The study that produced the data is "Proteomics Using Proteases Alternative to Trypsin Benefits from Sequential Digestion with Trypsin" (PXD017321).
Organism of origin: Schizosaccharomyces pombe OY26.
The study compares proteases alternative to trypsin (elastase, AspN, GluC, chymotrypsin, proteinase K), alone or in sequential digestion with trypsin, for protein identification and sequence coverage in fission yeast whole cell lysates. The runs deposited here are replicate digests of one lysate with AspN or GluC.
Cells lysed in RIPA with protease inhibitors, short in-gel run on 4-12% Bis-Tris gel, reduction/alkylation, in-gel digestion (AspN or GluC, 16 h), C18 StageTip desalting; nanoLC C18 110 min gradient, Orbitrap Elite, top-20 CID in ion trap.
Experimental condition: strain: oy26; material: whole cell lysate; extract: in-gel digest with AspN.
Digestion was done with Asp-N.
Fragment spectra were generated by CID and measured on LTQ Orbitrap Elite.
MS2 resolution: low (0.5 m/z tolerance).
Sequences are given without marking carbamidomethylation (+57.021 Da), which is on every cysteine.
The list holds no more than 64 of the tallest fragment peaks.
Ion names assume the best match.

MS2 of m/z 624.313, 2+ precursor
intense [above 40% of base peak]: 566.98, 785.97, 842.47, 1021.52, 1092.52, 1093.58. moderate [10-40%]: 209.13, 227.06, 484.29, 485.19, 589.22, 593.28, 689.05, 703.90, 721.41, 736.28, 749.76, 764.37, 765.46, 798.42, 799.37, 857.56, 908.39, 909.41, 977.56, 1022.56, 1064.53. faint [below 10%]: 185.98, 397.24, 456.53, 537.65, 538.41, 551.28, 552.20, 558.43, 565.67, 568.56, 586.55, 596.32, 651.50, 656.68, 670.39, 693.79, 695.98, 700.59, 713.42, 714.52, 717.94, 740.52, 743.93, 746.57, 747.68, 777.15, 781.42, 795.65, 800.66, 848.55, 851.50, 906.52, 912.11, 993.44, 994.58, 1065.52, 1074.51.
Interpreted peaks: 227.06 [y2 +AH], 397.24 [y4 +GI], 484.29 [y5 +S], 566.98 [y10 2+], 764.37 [b6], 851.50 [b7 +S], 908.39 [b8 +G], 1021.52 [b9 +I], 1092.52 [b10 +A], 209.13 [y2-H2O], 1074.51 [b10-H2O], 993.44 [a9], 1064.53 [a10], 765.46 [b6 M+1], 909.41 [b8 M+1], 1022.56 [b9 M+1], 1093.58 [b10 M+1]
Putative peptide: DRFTMLSGIAH, probability 99%
Modified residues: none | Intensity explained: 44% | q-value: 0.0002 | From protein: L-2-aminoadipate reductase (lys1, P40976) | Position in protein: 499-509 | Organism: Schizosaccharomyces pombe | Residues whose order the peaks leave open: R2-L6